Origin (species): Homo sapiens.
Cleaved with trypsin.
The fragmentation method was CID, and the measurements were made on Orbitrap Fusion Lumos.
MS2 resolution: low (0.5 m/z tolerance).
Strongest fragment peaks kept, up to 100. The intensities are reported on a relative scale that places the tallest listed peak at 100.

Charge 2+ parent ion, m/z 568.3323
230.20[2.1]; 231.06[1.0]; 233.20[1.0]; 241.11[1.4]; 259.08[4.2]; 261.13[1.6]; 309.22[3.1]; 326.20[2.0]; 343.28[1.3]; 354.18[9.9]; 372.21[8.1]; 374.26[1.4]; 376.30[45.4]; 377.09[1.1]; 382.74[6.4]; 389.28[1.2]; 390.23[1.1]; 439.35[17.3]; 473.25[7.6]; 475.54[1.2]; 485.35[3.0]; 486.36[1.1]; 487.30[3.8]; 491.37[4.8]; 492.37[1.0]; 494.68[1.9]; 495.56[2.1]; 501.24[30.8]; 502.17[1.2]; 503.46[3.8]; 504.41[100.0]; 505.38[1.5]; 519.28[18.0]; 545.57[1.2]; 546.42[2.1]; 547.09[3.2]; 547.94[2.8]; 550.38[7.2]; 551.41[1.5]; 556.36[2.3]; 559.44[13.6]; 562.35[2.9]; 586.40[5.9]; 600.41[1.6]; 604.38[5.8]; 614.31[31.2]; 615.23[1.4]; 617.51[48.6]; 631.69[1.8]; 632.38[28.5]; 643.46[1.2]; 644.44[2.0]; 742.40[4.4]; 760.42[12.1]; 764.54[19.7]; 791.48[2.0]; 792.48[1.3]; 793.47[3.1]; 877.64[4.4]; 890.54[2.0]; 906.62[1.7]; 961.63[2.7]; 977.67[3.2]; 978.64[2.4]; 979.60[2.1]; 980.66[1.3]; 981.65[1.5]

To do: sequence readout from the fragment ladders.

The neutral mass is 1134.650 Da for the 2+ precursor at m/z 568.3323.

y series, C-terminal end first, starting from the mass of water plus a proton (19.018):
y1 376.30: +357.28 = K(+229.16)
y2 504.41: +128.11 = Q
y3 617.51: +113.10 = L/I
y4 764.54: +147.03 = F
y5 877.64: +113.10 = L/I
The last y ion falls 258.02 short of MH+, which corresponds to tentatively E + E

b ladder, read from the N-terminal end, beginning with a proton (1.007):
b2 259.08: +258.07 = tentatively E + E
b3 372.21: +113.13 = L/I
b4 519.28: +147.07 = F
b5 632.38: +113.10 = L/I
b6 760.42: +128.04 = Q
From the last b ion to the whole peptide (MH+, less water): 357.23 = K(+229.16)

So far the sequence reads (258.07 Da)LFLQK[TMT6plex], with masses in place of the unread parts. Leu and Ile weigh the same, so both are written L.

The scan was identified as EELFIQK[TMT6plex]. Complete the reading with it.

EE weighs 258.085, for the gap of 258.07.
Total: 1134.649 Da calculated, 1134.650 Da from the precursor.

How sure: 99%
Peak annotations: 259.08 b2, 354.18 b3-H2O, 372.21 b3, 376.30 y1, 439.35 y5(2+), 487.30 y2-NH3, 491.37 a4, 501.24 b4-H2O, 502.17 b4-H2O 13C, 504.41 y2, 505.38 y2 13C, 519.28 b4, 559.44 p-H2O(2+), 604.38 a5, 614.31 b5-H2O, 615.23 b5-H2O 13C, 617.51 y3, 632.38 b5, 742.40 b6-H2O, 760.42 b6, 764.54 y4, 877.64 y5